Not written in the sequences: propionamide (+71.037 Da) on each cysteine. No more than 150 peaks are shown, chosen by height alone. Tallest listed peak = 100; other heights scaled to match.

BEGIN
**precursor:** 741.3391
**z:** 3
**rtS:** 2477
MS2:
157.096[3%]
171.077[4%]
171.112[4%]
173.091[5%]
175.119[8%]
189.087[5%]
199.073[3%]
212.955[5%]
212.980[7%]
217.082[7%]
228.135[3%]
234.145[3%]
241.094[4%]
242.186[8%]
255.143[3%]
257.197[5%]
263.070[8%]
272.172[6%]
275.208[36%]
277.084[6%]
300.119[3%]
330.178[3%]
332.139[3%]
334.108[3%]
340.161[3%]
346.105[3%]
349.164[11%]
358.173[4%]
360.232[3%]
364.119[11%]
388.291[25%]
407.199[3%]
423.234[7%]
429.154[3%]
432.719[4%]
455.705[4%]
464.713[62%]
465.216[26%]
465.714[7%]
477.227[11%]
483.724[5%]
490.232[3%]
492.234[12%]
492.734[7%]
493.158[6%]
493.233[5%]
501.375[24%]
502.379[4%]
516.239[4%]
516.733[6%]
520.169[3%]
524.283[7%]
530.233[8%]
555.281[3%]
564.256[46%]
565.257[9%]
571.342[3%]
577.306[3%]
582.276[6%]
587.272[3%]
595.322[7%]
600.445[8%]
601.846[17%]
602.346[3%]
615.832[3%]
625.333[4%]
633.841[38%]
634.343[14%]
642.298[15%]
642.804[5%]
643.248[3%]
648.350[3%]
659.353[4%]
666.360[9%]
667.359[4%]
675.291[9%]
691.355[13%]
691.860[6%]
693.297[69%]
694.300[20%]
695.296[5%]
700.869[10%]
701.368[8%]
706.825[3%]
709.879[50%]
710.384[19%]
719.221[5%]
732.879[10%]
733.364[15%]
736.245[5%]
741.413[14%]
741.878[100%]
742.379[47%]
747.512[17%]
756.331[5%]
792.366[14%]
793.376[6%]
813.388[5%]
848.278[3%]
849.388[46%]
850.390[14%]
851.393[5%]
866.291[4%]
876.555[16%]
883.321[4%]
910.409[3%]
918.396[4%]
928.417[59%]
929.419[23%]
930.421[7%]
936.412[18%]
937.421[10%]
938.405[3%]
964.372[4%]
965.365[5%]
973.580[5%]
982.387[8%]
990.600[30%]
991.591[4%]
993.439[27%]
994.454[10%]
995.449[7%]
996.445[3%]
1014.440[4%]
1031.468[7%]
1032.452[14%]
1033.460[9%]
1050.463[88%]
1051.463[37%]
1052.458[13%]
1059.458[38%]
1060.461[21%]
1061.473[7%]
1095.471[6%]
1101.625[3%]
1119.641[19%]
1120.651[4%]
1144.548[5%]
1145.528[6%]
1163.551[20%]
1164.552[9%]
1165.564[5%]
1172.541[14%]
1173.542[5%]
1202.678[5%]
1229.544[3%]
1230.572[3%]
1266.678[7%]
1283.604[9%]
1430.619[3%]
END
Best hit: TAIHTAAM(ox)DMLGGSGVESQCR (99%)
Chemical formula: C88H148N28O33S3 | Monoisotopic mass: 2220.9926 Da | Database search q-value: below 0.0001 | Species: Bos taurus
What each peak is: 157.096 = int. GV | 171.112 = int. LG | 173.091 = b2 | 175.119 = y1 | 228.135 = int. LGG | 263.070 = int. M(ox)D | 332.139 = y2-NH3 | 334.108 = int. AM(ox)D | 349.164 = y2 | 407.199 = b8(2+) | 423.234 = b4 | 455.705 = b9-H2O(2+) | 464.713 = b9(2+) | 465.216 = b9(2+) iso1 | 465.714 = b9(2+) iso2 | 477.227 = y3 | 516.733 = y10-H2O(2+) | 524.283 = b5 | 530.233 = b10(2+) | 564.256 = y4 | 565.257 = y4 iso1 | 577.306 = b6-H2O | 582.276 = y11(2+) | 595.322 = b6 | 648.350 = b7-H2O | 666.360 = b7 | 667.359 = b7 iso1 | 675.291 = y5-H2O | 693.297 = y5 | 694.300 = y5 iso1 | 706.825 = b15-H2O(2+) | 792.366 = y6 | 793.376 = y6 iso1 | 813.388 = b8 | 849.388 = y7 | 850.390 = y7 iso1 | 851.393 = y7 iso2 | 910.409 = b9-H2O | 928.417 = b9 | 929.419 = b9 iso1 | 930.421 = b9 iso2 | 936.412 = y8 | 937.421 = y8 iso1 | 993.439 = y9 | 1031.468 = a10 | 1032.452 = y10-H2O | 1033.460 = y10-H2O iso1 | 1050.463 = y10 | 1051.463 = y10 iso1 | 1052.458 = y10 iso2 | 1059.458 = b10 | 1060.461 = b10 iso1 | 1061.473 = b10 iso2 | 1144.548 = a11 | 1145.528 = y11-H2O | 1163.551 = y11 | 1164.552 = y11 iso1 | 1165.564 = b12-CH4SO | 1172.541 = b11 | 1173.542 = b11 iso1
Probable co-eluting peptide: TDM(ox)ENEFVIIKK/2 at m/z 741.88, with 217.082 = b2 | 275.208 = y2 | 364.119 = b3 | 388.291 = y3 | 493.158 = b4 | 501.375 = y4 | 600.445 = y5 | 736.245 = b6 | 747.512 = y6 | 876.555 = y7 | 982.387 = b8 | 990.600 = y8 | 1095.471 = b9 | 1119.641 = y9 | 1266.678 = y10

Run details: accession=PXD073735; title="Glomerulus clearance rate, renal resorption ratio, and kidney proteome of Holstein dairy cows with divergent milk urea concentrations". Biological source: Bos taurus. The sample: strain: German Holstein; material: kidney cortex and medulla; medium: total mixed ration, 15% crude protein. enzyme=trypsin. The spectra were recorded on Q Exactive HF.